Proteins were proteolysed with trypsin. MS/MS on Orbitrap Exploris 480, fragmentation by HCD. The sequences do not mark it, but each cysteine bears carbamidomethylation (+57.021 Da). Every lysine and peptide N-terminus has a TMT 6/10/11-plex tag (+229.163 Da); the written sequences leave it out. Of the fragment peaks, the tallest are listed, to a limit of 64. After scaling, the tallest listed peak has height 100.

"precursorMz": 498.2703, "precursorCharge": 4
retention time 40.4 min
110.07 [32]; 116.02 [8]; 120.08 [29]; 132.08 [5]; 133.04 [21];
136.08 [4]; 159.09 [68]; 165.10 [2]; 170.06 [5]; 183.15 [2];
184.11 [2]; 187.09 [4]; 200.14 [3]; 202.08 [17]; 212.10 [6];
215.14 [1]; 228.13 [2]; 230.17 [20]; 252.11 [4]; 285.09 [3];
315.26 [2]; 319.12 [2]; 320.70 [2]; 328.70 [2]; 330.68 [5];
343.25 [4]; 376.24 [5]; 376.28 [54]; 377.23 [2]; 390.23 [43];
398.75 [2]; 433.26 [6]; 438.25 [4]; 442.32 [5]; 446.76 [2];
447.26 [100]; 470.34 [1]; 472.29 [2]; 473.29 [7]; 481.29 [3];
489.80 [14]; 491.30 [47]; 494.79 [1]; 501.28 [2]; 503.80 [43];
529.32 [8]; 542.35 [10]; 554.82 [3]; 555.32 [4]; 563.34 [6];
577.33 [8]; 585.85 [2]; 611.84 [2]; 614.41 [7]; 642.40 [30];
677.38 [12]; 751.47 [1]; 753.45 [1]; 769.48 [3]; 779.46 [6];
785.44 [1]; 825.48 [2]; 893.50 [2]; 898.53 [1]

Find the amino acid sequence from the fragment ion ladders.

The precursor appears at m/z 498.2703 with charge 4+; its neutral mass is 1989.052 Da.

Start at 19.018 (water plus a proton) and follow the y series from the C-terminus:
y1 376.28: +357.26 = K(+229.16)
y2 491.30: +115.02 = D
y3 677.38: +186.08 = W
Taking the last y ion from MH+ leaves 1312.68 = residues not identified by this step

Here is the b series, read from the N-terminus and starting from a proton (1.007):
b1 343.25: +342.24 = L/I with the terminal +229.16
b2 472.29: +129.04 = E
b3 529.32: +57.03 = G
b4 642.40: +113.08 = L/I
b5 779.46: +137.06 = H
b6 893.50: +114.04 = N

Between the cleavages of b 893.50 and y 677.38, by the precursor mass: 420.19 = residues not identified by this step

Putting the steps together: LEGLHN[420.19 Da]WDK. This is not a full sequence. Read L as L or I.

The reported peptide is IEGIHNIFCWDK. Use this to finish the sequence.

420.19 = IFC[Carbamidomethyl] (calculated 420.183)
Its calculated mass is 1989.055 Da, and the precursor gives 1989.052.

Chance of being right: 99%
Explained peaks:
b6++ 447.26
imm. W 159.09
y1 376.28
y2 491.30
b5++ 390.23
b7++ 503.80
imm. H 110.07
b4 642.40
imm. F 120.08
imm. C(cam) 133.04
whole tag 230.17
y3 677.38
b3 529.32
b8++ 577.33
y2-H2O 473.29
a4 614.41
b5 779.46
y3-NH3++ 330.68
b6-H2O++ 438.25
b1 343.25
int(HN) 252.11
int(NI-CO) 200.14
b2 472.29
int(NI) 228.13
a1 315.26
b6 893.50
b7-H2O++ 494.79
a5 751.47